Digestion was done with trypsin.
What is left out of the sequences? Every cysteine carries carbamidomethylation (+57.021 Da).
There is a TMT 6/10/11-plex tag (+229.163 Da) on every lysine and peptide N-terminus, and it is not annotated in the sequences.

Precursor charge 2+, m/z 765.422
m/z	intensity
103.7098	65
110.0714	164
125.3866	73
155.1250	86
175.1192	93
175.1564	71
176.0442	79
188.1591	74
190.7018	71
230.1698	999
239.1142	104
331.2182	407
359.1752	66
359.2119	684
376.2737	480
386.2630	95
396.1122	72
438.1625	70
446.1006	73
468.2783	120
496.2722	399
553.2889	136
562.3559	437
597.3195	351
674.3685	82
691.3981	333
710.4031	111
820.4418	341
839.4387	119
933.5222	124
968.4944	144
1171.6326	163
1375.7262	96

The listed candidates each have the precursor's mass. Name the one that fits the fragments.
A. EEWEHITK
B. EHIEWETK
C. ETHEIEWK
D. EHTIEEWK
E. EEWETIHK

Choose D, EHTIEEWK. Matches among the b and y ions: 3 for A, 4 for B, 9 for C, 12 for D and 3 for E.

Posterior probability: 0.99
Marked peaks:
376.27: y1
562.36: y2
691.40: y3
820.44: y4
933.52: y5
1171.63: y7
359.21: b1
496.27: b2
597.32: b3
710.40: b4
839.44: b5
968.49: b6
674.37: y3-17
331.22: a1
468.28: a2
239.11: int HT
110.07: immonium H
230.17: whole tag